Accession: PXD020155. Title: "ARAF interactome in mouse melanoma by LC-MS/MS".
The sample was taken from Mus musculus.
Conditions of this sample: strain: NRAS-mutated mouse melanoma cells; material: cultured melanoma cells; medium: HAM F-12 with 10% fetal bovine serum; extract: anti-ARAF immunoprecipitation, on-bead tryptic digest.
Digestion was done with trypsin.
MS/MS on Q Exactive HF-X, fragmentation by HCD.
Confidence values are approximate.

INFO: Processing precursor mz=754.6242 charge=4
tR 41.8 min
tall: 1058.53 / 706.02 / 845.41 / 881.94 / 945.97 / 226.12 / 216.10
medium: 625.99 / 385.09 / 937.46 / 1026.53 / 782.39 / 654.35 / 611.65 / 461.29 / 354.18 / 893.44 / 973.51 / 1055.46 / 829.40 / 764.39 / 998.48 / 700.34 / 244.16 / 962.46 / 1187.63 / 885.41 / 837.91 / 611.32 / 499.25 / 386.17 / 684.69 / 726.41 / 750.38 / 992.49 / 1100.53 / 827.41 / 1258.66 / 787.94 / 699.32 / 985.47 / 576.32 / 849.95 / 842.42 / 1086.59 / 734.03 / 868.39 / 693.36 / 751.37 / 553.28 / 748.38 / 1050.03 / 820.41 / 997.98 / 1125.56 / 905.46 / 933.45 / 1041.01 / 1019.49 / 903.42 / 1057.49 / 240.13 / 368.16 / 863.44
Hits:
  GTVSFHSHSDHRFLGTVEKEATFSNPK (confidence 90%)
Error: +1.4 ppm; Share of listed intensity explained: 13%; Cleavages seen: 7 of 26
Interpreted peaks: 240.13 = b3-H2O+; 244.16 = y2+; 654.35 = y17+++; 693.36 = y6+; 751.37 = b20+++; 764.39 = y7+; 893.44 = y8+; 933.45 = b17++; 997.98 = b18++; 998.48 = b18++ 13C; 1055.46 = b10+
Likely interfering peptide: NTSTINNGTPQQAQSM[Oxidation]AATIKPGDDWKK/4 at m/z 755.37, with 216.10 = b2+; 461.29 = y3+; 576.32 = y4+; 845.41 = y7+; 903.42 = b9+; 973.51 = y8+; 1086.59 = y9+